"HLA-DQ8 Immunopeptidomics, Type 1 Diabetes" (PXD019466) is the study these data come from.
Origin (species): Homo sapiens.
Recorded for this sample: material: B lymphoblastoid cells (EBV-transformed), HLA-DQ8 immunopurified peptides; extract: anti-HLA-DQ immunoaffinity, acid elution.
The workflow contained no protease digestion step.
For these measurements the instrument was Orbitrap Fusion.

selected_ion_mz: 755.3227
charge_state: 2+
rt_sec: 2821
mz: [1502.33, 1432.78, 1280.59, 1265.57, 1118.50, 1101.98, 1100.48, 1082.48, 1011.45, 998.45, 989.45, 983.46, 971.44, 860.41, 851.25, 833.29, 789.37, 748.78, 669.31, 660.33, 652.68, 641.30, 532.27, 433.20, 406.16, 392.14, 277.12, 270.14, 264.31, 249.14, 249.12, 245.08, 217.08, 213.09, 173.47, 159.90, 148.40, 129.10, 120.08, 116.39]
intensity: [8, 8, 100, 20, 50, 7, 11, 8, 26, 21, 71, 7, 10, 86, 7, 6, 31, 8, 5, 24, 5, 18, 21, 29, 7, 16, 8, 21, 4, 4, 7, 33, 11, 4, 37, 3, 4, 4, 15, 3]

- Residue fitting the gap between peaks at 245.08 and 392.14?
  The step is 147.06; phenylalanine (F) has residue mass 147.07 and matches it.

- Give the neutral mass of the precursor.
  The value is 1508.631 Da, the product of (m/z − 1.00728) and 2.

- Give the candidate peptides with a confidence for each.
  DEFEEAEQVREE
Confidence: 0.99
Alternatives: none close

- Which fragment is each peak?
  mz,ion
120.08,imm F
217.08,a2
245.08,b2
249.12,int EF-28
277.12,int EF
392.14,b3
406.16,int EFE
433.20,y3
532.27,y4
660.33,y5
789.37,y6
860.41,y7
971.44,y8-18
989.45,y8
1100.48,y9-18
1118.50,y9
1265.57,y10